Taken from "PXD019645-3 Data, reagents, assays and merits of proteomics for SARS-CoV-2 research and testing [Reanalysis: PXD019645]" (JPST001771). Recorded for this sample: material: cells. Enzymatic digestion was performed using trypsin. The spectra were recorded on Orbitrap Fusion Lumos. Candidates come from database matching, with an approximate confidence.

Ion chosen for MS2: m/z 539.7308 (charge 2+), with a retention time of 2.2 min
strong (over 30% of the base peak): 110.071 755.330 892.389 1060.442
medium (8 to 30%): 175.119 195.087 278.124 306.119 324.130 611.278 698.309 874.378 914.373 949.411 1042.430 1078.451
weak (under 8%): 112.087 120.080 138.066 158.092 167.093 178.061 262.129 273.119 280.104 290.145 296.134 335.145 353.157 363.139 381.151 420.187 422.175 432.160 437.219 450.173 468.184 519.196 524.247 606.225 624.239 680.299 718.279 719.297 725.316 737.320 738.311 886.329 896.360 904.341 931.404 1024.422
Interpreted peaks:
imm(H) 110.07
imm(R-NH3) 112.09
imm(F) 120.08
y1-NH3 158.09
internal GH-CO 167.09
y1 175.12
internal GH 195.09
y2-NH3 273.12
y2 290.15
a3 296.13
b3-H2O 306.12
b3 324.13
a4 353.16
b4-H2O 363.14
b4 381.15
y3-NH3 420.19
y3 437.22
b5-H2O 450.17
b5 468.18
y4 524.25
y5 611.28
b7-H2O 624.24
y6-H2O 680.30
y6 698.31
y7-H2O 737.32
y7-NH3 738.31
y7 755.33
y8-H2O 874.38
b9-H2O 886.33
y8 892.39
b9 904.34
y9-H2O 931.40
y9 949.41
precursor 1078.45
ID: EGHGSSSFDR (confident)
Mods: none; Theoretical neutral mass: 1077.4476 Da; Precursor mass error: -0.5 ppm; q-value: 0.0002; Observed mass: 1077.447 Da; Order not shown by the fragments: none